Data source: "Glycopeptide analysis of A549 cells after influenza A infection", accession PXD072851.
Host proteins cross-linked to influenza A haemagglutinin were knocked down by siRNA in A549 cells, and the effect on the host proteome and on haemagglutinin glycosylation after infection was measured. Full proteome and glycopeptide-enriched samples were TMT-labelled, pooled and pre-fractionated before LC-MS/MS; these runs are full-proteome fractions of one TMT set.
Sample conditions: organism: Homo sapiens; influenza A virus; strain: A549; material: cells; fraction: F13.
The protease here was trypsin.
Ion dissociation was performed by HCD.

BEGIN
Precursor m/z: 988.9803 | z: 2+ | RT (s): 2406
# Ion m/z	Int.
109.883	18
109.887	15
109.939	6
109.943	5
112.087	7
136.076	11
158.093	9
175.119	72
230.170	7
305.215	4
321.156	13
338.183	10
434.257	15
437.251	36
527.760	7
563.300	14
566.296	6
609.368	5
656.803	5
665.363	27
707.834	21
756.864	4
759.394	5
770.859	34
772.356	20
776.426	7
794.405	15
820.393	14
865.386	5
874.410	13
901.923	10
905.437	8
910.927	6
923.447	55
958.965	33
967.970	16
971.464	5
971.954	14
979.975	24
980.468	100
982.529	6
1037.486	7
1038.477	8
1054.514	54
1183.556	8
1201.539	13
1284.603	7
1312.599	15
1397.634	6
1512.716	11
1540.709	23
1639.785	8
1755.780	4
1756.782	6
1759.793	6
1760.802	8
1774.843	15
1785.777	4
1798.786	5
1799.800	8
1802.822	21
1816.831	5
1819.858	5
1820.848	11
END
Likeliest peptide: (+304.21)-EEGRYDEEVEVYR
P(correct): 99%
Also possible: n/a
PTMs: a TMTpro tag on the N-terminus; Chemical formula: C79[13C]7H130N20[15N]2O31; Calculated mass: 1975.9448 Da; Explained intensity: 73%; Bonds covered: 11 of 12; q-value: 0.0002
Interpreted peaks:
980.468  precursor-17^2
175.119  y(1)
923.447  y(7)
1054.514  b(6)
437.251  y(3)
770.859  b(10)^2
665.363  y(5)
979.975  precursor-18^2
1540.709  b(10)
707.834  y(11)^2
772.356  y(12)^2
794.405  y(6)
434.257  b(1)
1312.599  b(8)
820.393  b(11)^2
563.300  b(2)
321.156  y(2)-17
1201.539  y(9)
136.076  Y immonium
1512.716  a(10)
901.923  b(12)^2
338.183  y(2)
158.093  y(1)-17
905.437  y(7)-18
1038.477  y(8)
1183.556  b(7)
1639.785  b(11)
776.426  b(4)
1037.486  b(6)-17
112.087  R-17 immonium
1284.603  a(8)
527.760  b(6)^2
566.296  y(4)
1397.634  y(11)-17
656.803  b(8)^2
759.394  b(4)-17
305.215  cleaved tag